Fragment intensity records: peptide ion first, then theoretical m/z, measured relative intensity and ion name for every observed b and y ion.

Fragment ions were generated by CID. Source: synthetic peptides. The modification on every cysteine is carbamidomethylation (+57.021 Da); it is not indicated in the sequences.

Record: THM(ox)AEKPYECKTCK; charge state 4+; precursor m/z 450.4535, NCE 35
147.113 3 y(1)
204.599 1 y(3)²⁺
232.777 5 y(5)³⁺
239.114 18 b(2)
271.130 3 b(7)³⁺
275.791 4 y(6)³⁺
293.618 1 b(5)²⁺
307.143 4 y(2)
325.485 1 b(8)³⁺
330.146 3 y(7)³⁺
348.662 88 y(5)²⁺
357.666 5 b(6)²⁺
362.497 32 y(8)³⁺
368.499 4 b(9)³⁺
386.149 8 b(3)
405.195 12 y(9)³⁺
406.192 5 b(7)²⁺
408.191 25 y(3)
413.183 9 y(6)²⁺
421.843 17 b(10)³⁺
457.186 5 b(4)
464.541 3 b(11)³⁺
471.888 9 y(11)³⁺
487.724 8 b(8)²⁺
494.715 4 y(7)²⁺
498.223 6 b(12)³⁺
520.900 56 y(12)³⁺
536.286 16 y(4)
543.241 100 y(8)²⁺
551.567 17 b(13)³⁺
552.245 40 b(9)²⁺
566.586 51 y(13)³⁺
586.229 22 b(5)
607.289 6 y(9)²⁺
632.260 9 b(10)²⁺
671.810 3 y(10)²⁺
696.317 5 y(5)
707.329 3 y(11)²⁺
714.324 5 b(6)
780.846 1 y(12)²⁺
825.359 5 y(6)
826.847 1 b(13)²⁺

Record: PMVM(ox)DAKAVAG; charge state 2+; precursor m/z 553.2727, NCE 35
229.101 24 b(2)
246.145 3 y(3)
317.182 5 y(4)
328.169 16 b(3)
389.692 3 y(8)²⁺
395.185 5 b(7)²⁺
430.704 59 b(8)²⁺
439.226 14 y(9)²⁺
445.277 10 y(5)
475.204 22 b(4)
480.238 100 b(9)²⁺
504.746 5 y(10)²⁺
515.757 65 b(10)²⁺
516.314 67 y(6)
590.231 38 b(5)
631.341 13 y(7)
661.268 60 b(6)
778.376 29 y(8)
789.363 30 b(7)
860.400 40 b(8)
877.445 57 y(9)
959.469 38 b(9)
1008.485 6 y(10)

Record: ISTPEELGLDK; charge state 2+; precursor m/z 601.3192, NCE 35
201.123 11 b(2)
432.245 11 y(4)
450.737 16 y(8)²⁺
501.261 100 y(9)²⁺
528.266 5 b(5)
545.329 11 y(5)
900.467 89 y(8)
1001.515 32 y(9)
1088.547 11 y(10)

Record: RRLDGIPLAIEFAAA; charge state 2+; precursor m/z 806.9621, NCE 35
313.210 7 b(2)
379.198 1 y(4)
404.743 2 b(7)²⁺
426.294 4 b(3)
461.285 8 b(8)²⁺
496.804 14 b(9)²⁺
508.240 2 y(5)
541.320 60 b(4)
553.346 15 b(10)²⁺
598.342 3 b(5)
617.867 100 b(11)²⁺
621.324 3 y(6)
691.401 42 b(12)²⁺
692.361 5 y(7)
711.426 12 b(6)
726.920 79 b(13)²⁺
762.438 83 b(14)²⁺
902.498 12 y(9)
921.563 4 b(8)
992.600 4 b(9)
1072.604 8 y(11)
1105.684 2 b(10)
1234.727 2 b(11)
1456.816 1 y(14)